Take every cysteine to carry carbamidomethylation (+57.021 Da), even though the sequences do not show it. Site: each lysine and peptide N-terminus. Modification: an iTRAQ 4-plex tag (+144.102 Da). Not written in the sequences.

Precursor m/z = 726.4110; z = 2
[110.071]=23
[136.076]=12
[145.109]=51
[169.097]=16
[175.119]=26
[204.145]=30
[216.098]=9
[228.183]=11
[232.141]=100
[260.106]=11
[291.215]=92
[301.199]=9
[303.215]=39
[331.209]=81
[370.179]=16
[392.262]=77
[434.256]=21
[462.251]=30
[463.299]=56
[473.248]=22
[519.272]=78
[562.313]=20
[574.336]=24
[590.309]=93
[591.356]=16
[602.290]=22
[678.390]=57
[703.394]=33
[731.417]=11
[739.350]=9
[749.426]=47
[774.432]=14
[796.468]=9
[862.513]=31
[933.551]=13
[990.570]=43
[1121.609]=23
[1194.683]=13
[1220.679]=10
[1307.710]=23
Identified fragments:
145.109: whole tag
204.145: a1
216.098: internal-SQ
232.141: b1
260.106: internal-MGA
291.215: y1
303.215: a2
331.209: b2
392.262: y2
434.256: a3
462.251: b3
463.299: y3
519.272: b4
562.313: a5
574.336: y4-NH3
590.309: b5
591.356: y4
678.390: y5
703.394: b6
731.417: y6-H2O
749.426: y6
774.432: b7
862.513: y7
933.551: y8
990.570: y9
1121.609: y10
1220.679: y11
Leading candidate: SVMGALASQATK (confident)
Mods: only the fixed ones
Chemical formula: C56[13C]6H110N16[15N]2O19S
Monoisotopic mass: 1450.8057 Da
Precursor mass error: +1.2 ppm
Backbone bonds with an ion: 11 of 11
From protein: 26S proteasome non-ATPase regulatory subunit 4 (Psmd4, O35226)
Residues: 353-364
Organism: Mus musculus
Neutral mass: 1450.807 Da
Order not shown by the fragments: none

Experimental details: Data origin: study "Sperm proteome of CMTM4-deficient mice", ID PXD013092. Sample: Mus musculus. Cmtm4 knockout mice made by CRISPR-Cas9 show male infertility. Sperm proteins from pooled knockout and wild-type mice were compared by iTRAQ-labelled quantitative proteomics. Sample details: material: sperm; itraq mix: Cmtm4 knockout and wild type. Cleavage enzyme: trypsin. MS used: Q Exactive.